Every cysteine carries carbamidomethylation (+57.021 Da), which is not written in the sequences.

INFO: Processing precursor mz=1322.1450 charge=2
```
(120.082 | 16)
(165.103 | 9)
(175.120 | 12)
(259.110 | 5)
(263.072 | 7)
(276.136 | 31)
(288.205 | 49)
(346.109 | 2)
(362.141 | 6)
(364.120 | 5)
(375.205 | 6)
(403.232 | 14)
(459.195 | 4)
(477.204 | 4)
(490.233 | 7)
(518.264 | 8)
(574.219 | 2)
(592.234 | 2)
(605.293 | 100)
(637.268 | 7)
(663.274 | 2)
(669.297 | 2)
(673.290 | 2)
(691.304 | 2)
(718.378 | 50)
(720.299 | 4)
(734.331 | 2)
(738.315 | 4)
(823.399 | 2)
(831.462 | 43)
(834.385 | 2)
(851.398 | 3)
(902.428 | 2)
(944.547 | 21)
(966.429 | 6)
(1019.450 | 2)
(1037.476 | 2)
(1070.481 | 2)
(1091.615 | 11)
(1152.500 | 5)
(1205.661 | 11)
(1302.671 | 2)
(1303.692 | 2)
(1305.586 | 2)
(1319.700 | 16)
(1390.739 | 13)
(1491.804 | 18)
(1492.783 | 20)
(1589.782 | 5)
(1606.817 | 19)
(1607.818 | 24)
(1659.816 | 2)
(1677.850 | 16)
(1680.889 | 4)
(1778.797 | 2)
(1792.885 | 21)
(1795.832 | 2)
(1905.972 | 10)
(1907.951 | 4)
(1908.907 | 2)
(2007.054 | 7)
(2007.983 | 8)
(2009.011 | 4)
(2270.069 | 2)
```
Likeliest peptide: FQVDM(+15.99)TLDADTANNFLLISDDLR
Estimated confidence: high, 99%
Alternative assignments: n/a
Mods: oxidation on M5
Molecular formula: C114H179N29O41S
Intensity explained: 83%
What each peak is:
m/z 175.120: y1
m/z 288.205: y2
m/z 403.232: y3
m/z 518.264: y4
m/z 605.293: y5
m/z 718.378: y6
m/z 831.462: y7
m/z 944.547: y8
m/z 1091.615: y9
m/z 1205.661: y10
m/z 1319.700: y11
m/z 1390.739: y12
m/z 1606.817: y14
m/z 1677.850: y15
m/z 1792.885: y16
m/z 1905.972: y17
m/z 276.136: b2
m/z 375.205: b3
m/z 490.233: b4
m/z 637.268: b5
m/z 738.315: b6
m/z 851.398: b7
m/z 966.429: b8
m/z 1037.476: b9
m/z 1152.500: b10
m/z 1302.671: y11-NH3
m/z 1589.782: y14-NH3
m/z 259.110: b2-NH3
m/z 902.428: b8-CH4SO
m/z 1019.450: b9-H2O
m/z 263.072: int(DM(+15.99))
m/z 346.109: int(DM(+15.99)T-H2O)
m/z 362.141: int(VDM(+15.99))
m/z 364.120: int(DM(+15.99)T)
m/z 477.204: int(DM(+15.99)TL)
m/z 120.082: imm(F)
m/z 1607.818: y14 iso1

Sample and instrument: The sample was taken from Homo sapiens. Proteins were digested with trypsin. Fragmentation type: HCD.